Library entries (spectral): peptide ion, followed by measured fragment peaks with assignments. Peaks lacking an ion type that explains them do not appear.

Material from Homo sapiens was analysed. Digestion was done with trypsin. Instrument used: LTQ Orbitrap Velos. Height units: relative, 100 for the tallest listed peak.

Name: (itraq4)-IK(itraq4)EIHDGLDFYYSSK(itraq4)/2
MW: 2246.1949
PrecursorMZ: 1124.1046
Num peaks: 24
110.070 24 Imm-H
120.080 9 Imm-F
136.075 17 Imm-Y
145.106 61 intact tag
253.092 12 internal HD
258.192 8 b(1)
286.138 9 internal DGL
291.213 100 y(1)
360.233 8 y(2)-18
378.245 65 y(2)
402.244 25 internal K(itraq4)E
465.276 69 y(3)
502.394 15 a(2)
515.328 10 internal K(itraq4)EI
530.387 46 b(2)
541.311 21 b(7)^2+
628.338 39 y(4)
631.432 28 a(3)
655.367 46 b(9)^2+
659.428 91 b(3)
744.516 15 a(4)
772.513 26 b(4)
791.397 13 y(5)
938.465 9 y(6)
Est. probability: 99%

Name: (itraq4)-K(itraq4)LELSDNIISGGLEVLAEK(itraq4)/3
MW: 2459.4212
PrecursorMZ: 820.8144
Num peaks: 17
202.083 3 internal SGG
291.215 18 y(1)
386.763 4 b(4)^2+
420.257 10 y(2)
487.792 33 b(6)^2+
491.294 25 y(3)
535.806 4 b(7)-18^2+
536.304 7 b(7)-17^2+
544.813 100 b(7)^2+
601.355 30 b(8)^2+
604.379 22 y(4)
605.373 4 y(4) isotope
631.440 4 a(3)
657.902 4 b(9)^2+
703.449 13 y(5)
758.436 6 b(12)^2+
832.487 9 y(6)
Est. probability: 99%